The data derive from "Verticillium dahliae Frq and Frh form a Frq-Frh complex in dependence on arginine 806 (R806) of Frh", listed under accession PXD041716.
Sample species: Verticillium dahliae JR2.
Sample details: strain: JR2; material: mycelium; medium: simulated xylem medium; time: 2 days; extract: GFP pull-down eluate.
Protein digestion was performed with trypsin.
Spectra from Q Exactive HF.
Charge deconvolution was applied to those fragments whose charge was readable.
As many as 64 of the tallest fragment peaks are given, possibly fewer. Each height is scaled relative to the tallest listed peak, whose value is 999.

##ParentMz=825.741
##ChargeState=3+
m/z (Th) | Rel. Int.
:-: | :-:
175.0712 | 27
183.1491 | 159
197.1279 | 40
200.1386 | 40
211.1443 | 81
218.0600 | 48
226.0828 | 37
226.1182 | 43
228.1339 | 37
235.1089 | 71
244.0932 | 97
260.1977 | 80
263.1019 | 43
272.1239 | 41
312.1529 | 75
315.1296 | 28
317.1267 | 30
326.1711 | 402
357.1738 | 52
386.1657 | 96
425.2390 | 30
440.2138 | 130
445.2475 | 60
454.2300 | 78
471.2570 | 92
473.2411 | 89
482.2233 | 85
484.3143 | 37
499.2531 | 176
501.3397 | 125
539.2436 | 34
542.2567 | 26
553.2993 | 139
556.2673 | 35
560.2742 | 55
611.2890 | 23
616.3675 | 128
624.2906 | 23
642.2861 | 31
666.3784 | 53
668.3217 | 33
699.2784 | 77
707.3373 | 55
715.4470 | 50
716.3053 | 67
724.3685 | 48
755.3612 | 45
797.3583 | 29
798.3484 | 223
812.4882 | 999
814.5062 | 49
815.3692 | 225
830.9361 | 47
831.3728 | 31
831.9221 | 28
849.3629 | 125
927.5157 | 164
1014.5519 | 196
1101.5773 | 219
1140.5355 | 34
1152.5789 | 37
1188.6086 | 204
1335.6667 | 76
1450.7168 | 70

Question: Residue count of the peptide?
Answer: Peptide length = 23 residues.

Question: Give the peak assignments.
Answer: {"260.20": "y2+ +IK", "501.34": "y4+ +QI", "616.37": "y5+ +D", "715.45": "y6+ +V", "812.49": "y7+ +P", "927.52": "y8+ +D", "1014.55": "y9+ +S", "1101.58": "y10+ +S", "1188.61": "y11+ +S", "1335.67": "y12+ +F", "1450.72": "y13+ +D", "830.94": "y15++ +PI", "272.12": "b3+ +AAE", "386.17": "b4+ +N", "499.25": "b5+ +I", "556.27": "b6+ +G", "716.31": "b7+ +C[+57.0215]", "815.37": "b8+ +V", "1140.54": "b11+ +PID", "484.31": "y4-NH3+", "482.22": "b5-NH3+", "539.24": "b6-NH3+", "699.28": "b7-NH3+", "797.36": "b8-H2O+", "798.35": "b8-NH3+", "471.26": "a5+", "175.07": "int(SS)", "183.15": "int(PI-CO)", "197.13": "int(VP)", "200.14": "int(NI-CO)", "211.14": "int(PI)", "218.06": "int(GC[+57.0215])", "226.08": "int(EN-H2O)", "228.13": "int(NI)", "235.11": "int(FS)", "244.09": "int(EN)", "263.10": "int(DF)", "312.15": "int(DPV)", "315.13": "int(AEN)", "317.13": "int(GC[+57.0215]V)", "326.17": "int(PID)", "425.24": "int(VPID)", "440.21": "int(PVDQ)", "473.24": "int(PIDF)", "553.30": "int(PVDQI)", "560.27": "int(PIDFS)", "666.38": "int(PVDQII)"}

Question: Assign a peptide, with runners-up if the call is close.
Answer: AAENIGC[+57.0215]VPIDFSSSDPVDQIIK 99%

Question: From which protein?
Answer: Glutathione-independent formaldehyde dehydrogenase (VDGE_09254, A0A444S172), residues 217 to 239 (not unique: other genes encoding it, 1).

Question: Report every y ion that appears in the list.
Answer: y2, y4, y5, y6, y7, y8, y9, y10, y11, y12, y13 and y15.

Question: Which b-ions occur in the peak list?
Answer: b3, b4, b5, b6, b7, b8 and b11.

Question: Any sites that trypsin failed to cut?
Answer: No missed sites.